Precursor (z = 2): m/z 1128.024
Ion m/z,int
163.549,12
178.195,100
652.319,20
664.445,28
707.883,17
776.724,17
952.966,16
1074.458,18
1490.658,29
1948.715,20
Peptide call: GRC(cam)DEQASGLTSLDLTTSSEK (0.60)
Observed mass: 2254.033 Da
Peaks accounted for:
| m/z | ion |
|---|---|
| 652.32 | y6 |
| 1074.46 | b10 |
| 1490.66 | b14 |

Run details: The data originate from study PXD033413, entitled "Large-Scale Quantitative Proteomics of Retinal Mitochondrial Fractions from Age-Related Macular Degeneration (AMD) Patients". The sample was obtained from Homo sapiens. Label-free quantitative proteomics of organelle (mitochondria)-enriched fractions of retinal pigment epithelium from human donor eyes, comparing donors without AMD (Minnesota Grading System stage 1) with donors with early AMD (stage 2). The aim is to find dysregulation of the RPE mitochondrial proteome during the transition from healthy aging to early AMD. Experimental condition: material: retinal pigment epithelium, organelle-enriched fraction; clinical group: early AMD (Minnesota Grading System stage 2). Digestion enzyme: trypsin. Spectra were acquired on Orbitrap Fusion Lumos.